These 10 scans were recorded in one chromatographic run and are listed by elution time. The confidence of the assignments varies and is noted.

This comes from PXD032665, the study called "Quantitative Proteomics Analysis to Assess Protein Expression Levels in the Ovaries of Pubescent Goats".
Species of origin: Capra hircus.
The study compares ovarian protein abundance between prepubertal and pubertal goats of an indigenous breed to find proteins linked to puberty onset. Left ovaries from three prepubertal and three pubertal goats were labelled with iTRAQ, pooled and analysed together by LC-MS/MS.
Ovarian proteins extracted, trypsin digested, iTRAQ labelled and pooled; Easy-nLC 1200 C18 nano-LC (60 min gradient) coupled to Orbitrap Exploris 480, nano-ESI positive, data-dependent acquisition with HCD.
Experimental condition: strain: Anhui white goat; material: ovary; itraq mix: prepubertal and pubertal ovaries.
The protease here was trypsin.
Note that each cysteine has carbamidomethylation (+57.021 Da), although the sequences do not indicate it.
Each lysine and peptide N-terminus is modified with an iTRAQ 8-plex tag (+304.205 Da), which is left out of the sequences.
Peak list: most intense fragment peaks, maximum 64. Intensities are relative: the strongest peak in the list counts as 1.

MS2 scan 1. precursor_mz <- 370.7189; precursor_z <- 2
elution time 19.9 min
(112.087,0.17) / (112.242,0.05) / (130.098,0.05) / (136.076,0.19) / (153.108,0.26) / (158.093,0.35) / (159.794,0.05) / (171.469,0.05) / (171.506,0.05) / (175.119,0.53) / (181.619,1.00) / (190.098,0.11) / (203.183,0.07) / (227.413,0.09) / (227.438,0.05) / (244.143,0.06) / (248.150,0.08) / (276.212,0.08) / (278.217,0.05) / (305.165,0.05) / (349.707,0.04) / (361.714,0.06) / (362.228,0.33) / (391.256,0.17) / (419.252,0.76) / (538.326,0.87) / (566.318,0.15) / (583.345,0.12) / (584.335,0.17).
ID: unassigned

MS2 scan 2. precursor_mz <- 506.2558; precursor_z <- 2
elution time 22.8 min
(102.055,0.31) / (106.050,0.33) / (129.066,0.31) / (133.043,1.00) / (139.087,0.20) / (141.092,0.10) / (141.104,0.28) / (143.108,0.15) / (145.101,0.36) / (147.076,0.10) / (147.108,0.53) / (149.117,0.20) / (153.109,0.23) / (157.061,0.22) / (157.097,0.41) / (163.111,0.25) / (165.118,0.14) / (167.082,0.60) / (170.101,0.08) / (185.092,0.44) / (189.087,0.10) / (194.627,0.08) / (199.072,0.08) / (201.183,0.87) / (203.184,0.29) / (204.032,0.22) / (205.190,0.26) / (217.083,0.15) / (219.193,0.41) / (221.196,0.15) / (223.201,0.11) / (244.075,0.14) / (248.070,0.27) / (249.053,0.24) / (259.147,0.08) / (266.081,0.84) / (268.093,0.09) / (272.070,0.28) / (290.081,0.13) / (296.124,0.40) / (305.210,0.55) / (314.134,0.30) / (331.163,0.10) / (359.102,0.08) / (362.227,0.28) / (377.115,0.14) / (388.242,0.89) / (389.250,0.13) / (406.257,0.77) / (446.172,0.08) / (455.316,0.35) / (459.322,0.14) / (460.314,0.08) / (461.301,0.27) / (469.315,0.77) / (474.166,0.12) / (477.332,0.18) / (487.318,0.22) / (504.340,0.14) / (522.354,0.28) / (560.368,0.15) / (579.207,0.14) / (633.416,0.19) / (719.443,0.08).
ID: unassigned

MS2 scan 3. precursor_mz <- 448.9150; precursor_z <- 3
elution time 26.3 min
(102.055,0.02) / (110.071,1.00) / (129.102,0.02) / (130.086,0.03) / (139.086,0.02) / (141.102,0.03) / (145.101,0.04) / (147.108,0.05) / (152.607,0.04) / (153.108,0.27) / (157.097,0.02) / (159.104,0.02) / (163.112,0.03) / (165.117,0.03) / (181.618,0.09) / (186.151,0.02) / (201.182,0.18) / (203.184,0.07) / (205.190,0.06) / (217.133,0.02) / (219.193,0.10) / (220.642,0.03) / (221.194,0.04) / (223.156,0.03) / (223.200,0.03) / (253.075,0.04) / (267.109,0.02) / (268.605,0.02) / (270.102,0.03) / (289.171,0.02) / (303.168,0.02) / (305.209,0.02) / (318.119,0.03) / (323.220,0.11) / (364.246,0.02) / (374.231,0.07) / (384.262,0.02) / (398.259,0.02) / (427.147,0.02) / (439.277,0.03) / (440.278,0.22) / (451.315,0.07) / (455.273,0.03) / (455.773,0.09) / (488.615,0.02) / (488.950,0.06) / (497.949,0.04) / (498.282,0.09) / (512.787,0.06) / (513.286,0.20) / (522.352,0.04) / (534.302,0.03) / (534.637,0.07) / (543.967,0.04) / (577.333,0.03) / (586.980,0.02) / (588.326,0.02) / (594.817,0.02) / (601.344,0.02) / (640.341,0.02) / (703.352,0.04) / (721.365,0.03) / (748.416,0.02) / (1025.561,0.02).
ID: unknown

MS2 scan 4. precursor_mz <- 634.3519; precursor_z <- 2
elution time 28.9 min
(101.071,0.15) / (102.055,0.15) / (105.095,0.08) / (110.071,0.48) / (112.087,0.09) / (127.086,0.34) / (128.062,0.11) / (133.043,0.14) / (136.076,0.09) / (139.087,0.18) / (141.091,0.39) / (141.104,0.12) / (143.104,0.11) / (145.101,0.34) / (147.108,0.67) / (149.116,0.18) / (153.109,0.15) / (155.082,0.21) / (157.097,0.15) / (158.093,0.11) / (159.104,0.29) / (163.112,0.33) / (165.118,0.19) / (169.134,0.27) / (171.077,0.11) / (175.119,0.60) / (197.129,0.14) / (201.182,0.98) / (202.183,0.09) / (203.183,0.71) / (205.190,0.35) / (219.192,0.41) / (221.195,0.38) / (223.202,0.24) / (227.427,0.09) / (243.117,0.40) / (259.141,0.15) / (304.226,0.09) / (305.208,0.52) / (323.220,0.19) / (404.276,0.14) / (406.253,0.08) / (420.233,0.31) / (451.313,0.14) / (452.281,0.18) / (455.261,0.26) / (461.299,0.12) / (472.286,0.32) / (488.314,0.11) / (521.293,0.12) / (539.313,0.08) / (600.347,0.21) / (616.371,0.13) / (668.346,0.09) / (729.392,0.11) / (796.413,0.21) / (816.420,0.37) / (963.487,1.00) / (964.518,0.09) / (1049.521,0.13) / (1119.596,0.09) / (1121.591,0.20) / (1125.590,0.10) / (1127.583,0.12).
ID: FSEQPVTR, 80%
Fragment ions:
Imm-Q	101.071
Imm-E	102.055
Imm-R-NH3	112.087
y1-NH3	158.093
y1	175.119
y2-NH3	259.141
b1	452.281
y4-NH3	455.261
y4	472.286
b2	539.313
y5	600.347
b3	668.346
y6	729.392
b4	796.413
y7	816.420

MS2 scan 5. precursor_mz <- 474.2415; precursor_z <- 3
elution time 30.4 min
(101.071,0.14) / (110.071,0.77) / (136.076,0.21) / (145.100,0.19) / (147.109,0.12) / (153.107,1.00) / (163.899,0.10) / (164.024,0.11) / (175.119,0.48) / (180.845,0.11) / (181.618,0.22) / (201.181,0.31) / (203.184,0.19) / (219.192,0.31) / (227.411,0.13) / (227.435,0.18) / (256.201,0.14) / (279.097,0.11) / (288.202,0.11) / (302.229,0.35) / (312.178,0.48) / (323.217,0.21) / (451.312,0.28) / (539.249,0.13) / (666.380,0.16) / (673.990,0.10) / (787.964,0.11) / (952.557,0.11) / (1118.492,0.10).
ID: no peptide assigned

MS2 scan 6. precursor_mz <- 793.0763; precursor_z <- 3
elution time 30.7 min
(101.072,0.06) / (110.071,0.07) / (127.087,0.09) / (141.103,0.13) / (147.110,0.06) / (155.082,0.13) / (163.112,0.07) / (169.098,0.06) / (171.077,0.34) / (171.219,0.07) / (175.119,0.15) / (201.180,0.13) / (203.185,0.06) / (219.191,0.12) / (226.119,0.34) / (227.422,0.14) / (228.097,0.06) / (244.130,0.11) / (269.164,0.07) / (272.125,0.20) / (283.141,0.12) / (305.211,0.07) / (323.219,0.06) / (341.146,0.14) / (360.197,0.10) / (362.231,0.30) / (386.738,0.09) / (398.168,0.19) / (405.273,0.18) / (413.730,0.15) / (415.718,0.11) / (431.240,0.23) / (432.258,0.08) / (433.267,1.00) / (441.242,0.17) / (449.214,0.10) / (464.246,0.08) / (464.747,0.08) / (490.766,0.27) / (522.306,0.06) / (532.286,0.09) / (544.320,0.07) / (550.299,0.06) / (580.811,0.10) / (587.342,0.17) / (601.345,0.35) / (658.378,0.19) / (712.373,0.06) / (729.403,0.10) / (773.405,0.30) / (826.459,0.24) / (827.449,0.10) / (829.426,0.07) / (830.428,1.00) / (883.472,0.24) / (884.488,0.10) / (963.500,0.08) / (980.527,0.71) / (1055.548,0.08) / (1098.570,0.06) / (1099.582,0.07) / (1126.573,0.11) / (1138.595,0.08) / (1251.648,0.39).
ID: no reliable match

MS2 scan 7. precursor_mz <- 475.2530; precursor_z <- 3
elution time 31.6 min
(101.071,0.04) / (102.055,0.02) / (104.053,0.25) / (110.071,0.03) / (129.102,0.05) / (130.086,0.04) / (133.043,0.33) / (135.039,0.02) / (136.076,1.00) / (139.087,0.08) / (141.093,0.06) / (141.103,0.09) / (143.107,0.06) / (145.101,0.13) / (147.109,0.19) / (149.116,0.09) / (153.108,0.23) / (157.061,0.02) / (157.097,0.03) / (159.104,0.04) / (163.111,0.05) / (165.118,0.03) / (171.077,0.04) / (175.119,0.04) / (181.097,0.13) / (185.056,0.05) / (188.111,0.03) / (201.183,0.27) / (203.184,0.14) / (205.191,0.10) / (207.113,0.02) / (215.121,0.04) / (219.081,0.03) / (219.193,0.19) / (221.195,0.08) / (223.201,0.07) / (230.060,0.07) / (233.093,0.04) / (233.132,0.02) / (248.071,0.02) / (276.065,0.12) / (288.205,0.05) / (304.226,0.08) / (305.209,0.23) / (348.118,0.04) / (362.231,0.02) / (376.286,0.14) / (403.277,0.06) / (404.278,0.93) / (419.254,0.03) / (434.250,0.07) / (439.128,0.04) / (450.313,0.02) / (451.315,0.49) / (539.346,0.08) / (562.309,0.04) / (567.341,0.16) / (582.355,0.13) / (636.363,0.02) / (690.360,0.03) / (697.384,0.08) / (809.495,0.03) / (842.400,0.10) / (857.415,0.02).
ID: no peptide assigned

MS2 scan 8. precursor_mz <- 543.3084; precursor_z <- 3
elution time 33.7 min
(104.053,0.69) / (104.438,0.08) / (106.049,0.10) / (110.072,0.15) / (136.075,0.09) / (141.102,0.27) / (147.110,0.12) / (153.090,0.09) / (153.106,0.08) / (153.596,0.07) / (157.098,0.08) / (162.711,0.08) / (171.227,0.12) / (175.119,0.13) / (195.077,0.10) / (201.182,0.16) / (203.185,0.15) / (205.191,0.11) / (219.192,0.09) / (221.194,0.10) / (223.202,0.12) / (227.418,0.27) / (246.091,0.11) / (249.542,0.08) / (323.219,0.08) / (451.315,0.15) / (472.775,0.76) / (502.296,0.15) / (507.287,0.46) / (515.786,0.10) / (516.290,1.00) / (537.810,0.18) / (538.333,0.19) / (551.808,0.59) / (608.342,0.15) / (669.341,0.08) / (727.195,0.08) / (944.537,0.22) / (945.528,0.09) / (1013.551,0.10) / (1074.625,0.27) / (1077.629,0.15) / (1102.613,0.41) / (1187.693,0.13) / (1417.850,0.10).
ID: no reliable match

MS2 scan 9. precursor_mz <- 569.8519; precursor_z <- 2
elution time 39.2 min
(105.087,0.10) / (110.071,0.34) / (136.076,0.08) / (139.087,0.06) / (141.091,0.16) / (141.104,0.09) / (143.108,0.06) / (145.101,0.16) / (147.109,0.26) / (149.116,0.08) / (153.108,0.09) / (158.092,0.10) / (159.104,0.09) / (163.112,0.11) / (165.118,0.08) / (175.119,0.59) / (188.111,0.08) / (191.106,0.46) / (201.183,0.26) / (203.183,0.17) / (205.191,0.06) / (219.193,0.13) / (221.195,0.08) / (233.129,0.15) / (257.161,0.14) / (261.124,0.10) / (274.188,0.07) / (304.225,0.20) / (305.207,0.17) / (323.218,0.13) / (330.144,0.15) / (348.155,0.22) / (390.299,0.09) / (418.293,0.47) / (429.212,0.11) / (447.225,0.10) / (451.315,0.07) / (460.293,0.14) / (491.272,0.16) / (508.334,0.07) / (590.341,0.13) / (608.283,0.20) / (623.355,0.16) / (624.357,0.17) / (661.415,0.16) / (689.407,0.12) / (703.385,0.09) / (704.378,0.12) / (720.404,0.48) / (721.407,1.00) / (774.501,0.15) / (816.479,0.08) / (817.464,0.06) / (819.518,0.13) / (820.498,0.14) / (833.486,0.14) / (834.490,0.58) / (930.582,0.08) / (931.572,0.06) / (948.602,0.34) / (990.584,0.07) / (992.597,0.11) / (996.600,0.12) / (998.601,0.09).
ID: unidentified

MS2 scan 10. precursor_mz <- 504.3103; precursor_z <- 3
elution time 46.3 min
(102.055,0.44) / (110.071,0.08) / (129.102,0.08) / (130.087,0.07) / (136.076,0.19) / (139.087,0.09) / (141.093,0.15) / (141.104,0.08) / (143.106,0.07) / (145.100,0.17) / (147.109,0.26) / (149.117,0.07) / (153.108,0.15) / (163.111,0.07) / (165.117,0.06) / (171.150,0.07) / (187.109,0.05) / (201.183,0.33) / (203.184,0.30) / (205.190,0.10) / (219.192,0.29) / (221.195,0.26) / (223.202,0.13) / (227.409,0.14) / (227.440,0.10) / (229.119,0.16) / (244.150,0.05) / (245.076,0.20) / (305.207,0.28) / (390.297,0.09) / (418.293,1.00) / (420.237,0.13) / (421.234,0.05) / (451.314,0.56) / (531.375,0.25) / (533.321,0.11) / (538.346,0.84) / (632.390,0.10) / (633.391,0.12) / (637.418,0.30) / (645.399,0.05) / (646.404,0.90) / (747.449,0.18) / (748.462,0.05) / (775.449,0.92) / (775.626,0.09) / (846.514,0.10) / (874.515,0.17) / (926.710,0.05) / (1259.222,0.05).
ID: IIDEVVSK, 95%
PTMs: only the fixed ones | Calculated monoisotopic mass: 1509.9228 Da | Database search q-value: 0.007 | Order not shown by the fragments: none
Fragment ions:
Imm-E	102.055
int ID	229.119
int DE	245.076
a1	390.297
b1	418.293
y1	451.314
b2	531.375
y2	538.346
y3	637.418
b3	646.404
a4	747.449
b4	775.449
a5	846.514
b5	874.515